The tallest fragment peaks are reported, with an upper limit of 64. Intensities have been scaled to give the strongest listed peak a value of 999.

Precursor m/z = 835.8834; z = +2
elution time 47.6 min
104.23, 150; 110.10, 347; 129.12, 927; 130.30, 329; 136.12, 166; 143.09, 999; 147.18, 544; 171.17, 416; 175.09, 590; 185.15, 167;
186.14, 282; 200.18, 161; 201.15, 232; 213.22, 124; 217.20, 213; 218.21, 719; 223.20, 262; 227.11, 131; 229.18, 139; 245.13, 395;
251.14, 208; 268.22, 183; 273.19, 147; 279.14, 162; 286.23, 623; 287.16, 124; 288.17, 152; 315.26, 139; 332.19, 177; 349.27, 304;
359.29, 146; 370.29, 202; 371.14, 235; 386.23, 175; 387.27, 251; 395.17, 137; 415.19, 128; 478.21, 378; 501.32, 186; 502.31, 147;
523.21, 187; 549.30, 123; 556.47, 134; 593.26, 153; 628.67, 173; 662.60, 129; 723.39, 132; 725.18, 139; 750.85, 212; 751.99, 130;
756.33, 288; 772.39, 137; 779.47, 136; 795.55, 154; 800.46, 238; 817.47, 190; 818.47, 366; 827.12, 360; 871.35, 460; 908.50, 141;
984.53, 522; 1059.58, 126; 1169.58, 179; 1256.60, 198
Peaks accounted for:
143.09 → a2
129.12 → y1-H2O
218.21 → y2
286.23 → b3
147.18 → y1
984.53 → y8
871.35 → y7
171.17 → b2
478.21 → y4
827.12 → precursor-H2O++
349.27 → y3
756.33 → y6
387.27 → a4
800.46 → b8
201.15 → y2-NH3
750.85 → y13++
1256.60 → y11
268.22 → b3-H2O
1169.58 → y10
332.19 → y3-NH3
136.12 → imm(Y)
200.18 → y2-H2O
593.26 → y5
104.23 → imm(M)
502.31 → b5
415.19 → b4
Proposed sequence: GIDESGKIDYDEMAK
Match confidence: firm
Mods: none | Calculated mass: 1669.7505 Da | Intensity explained: 55% | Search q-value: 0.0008 | Measured neutral mass: 1669.752 Da | Cleavage: one end was not made by the enzyme | Order taken from the database: G1-I2, G6-K7

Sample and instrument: organism=Salmonella phage SPN3US. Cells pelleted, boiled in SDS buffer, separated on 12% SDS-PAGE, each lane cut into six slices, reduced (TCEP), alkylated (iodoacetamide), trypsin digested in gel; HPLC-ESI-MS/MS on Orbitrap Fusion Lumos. The sample: material: cells; medium: M9CA medium with glucose. Protease: trypsin. Acquired on Orbitrap Fusion Lumos. Expect fragment mass errors of up to 0.5 m/z.